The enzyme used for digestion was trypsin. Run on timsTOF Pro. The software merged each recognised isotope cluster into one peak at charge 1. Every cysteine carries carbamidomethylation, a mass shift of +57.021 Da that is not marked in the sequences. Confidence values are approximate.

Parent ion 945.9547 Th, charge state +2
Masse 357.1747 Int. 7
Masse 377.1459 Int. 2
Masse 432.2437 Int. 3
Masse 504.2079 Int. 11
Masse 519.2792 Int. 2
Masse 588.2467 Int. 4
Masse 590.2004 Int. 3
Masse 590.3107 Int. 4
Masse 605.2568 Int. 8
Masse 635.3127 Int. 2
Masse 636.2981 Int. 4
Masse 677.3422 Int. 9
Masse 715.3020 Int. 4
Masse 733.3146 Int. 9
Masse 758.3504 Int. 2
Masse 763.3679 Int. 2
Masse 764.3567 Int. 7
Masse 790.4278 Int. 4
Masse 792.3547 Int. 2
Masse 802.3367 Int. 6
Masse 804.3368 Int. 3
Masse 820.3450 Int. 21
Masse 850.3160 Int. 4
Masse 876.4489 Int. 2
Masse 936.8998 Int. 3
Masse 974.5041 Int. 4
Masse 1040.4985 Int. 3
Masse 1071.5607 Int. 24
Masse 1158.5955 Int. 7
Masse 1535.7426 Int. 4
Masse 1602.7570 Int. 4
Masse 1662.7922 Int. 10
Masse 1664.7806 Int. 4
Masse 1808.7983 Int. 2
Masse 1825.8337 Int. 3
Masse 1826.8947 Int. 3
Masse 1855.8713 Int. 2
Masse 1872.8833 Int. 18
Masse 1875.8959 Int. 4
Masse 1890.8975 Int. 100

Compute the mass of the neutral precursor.
1889.895 Da, from (m/z − 1.00728) × 2.

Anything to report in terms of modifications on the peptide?
Yes, the peptide is modified: oxidation on M4.

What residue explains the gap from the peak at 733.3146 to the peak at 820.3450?
They sit 87.0304 apart, and that matches serine (S) (residue mass 87.0320).

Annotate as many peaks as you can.
432.2437: y4 | 519.2792: y5 | 590.3107: y6 | 677.3422: y7 | 790.4278: y8 | 974.5041: y10 | 1071.5607: y11 | 1158.5955: y12 | 1662.7922: y16 | 357.1747: b3 | 504.2079: b4 | 605.2568: b5 | 733.3146: b6 | 820.3450: b7 | 635.3127: y13-NH3 2+ | 715.3020: b6-H2O | 802.3367: b7-H2O | 792.3547: a7 | 1890.8975: p | 377.1459: internal QM(ox)T

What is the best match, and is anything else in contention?
DIQM(ox)TQSPPSLSASLGDK
ID confidence: 99%
Could also be: none found

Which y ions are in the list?
y4, y5, y6, y7, y8, y10, y11, y12 and y16.

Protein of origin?
Ig-like domain-containing protein (B2RZB2), residues 20 to 37 (not unique: other genes encoding it, 3).

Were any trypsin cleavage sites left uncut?
The peptide contains none.

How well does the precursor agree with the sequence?
Expected m/z 945.9593; deviation -4.9 ppm.